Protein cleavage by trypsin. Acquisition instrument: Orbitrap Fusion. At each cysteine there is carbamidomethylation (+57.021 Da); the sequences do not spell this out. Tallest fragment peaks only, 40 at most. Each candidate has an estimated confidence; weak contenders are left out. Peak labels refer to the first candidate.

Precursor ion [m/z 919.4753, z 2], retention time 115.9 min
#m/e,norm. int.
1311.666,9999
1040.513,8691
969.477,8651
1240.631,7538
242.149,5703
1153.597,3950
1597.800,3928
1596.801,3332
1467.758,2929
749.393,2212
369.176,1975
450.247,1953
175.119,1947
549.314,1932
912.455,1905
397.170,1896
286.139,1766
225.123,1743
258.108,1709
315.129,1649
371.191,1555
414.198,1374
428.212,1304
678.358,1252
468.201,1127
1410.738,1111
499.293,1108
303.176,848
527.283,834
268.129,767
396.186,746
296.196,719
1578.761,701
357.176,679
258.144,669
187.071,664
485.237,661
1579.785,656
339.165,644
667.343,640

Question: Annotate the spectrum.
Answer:
175.119 → y1
187.071 → int(EG)
225.123 → b2-NH3
242.149 → b2
258.108 → int(QE)
258.144 → int(VAS)
268.129 → int(EGV-H2O)
286.139 → int(EGV)
303.176 → y2
315.129 → int(QEG)
357.176 → int(EGVA)
371.191 → b3
414.198 → int(QEGV)
428.212 → b4
450.247 → y3
527.283 → b5
549.314 → y4
667.343 → b7-H2O
678.358 → y5
749.393 → y6
912.455 → y7
969.477 → y8
1040.513 → y9
1153.597 → y10
1240.631 → y11
1311.666 → y12
1410.738 → y13
1467.758 → y14
1579.785 → y15-NH3
1596.801 → y15
1597.800 → y15 13C

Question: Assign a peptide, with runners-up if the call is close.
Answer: IQEGVASLAGYAEVFQR, probability 0.99